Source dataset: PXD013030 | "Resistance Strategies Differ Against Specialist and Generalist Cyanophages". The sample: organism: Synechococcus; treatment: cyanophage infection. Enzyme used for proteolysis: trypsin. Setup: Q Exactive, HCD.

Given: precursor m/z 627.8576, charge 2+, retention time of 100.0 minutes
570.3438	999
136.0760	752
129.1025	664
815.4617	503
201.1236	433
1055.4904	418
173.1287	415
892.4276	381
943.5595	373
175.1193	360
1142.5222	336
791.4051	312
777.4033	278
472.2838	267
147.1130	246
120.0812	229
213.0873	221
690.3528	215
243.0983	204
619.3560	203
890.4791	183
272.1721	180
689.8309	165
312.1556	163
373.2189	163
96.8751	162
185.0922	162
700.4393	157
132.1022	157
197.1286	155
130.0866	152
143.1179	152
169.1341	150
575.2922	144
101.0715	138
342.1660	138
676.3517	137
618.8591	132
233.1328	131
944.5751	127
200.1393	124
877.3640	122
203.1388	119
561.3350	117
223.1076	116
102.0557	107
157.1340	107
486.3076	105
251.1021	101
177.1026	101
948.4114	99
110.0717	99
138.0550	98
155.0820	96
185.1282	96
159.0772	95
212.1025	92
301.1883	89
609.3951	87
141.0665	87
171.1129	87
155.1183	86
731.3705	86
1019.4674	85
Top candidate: DPVKDTILTPR (0.99)
Formula: C55H95N15O18; Precursor mass error: +2.1 ppm; Intensity explained: 28%; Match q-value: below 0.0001; Observed mass: 1253.701 Da
What each peak is:
m/z 175.1193: y(1)
m/z 272.1721: y(2)
m/z 373.2189: y(3)
m/z 486.3076: y(4)
m/z 700.4393: y(6)
m/z 815.4617: y(7)
m/z 943.5595: y(8)
m/z 472.2838: y(8)++
m/z 570.3438: y(10)++
m/z 213.0873: b(2)
m/z 312.1556: b(3)
m/z 561.3350: y(10)-H2O++
m/z 185.0922: a(2)
Another precursor seems to contribute: LSYDTDATIEK, 2+, precursor 628.31. Ions: y(1) 147.1130, b(2) 201.1236, y(6) 676.3517, y(7) 777.4033, y(8) 892.4276, y(9) 1055.4904, y(10) 1142.5222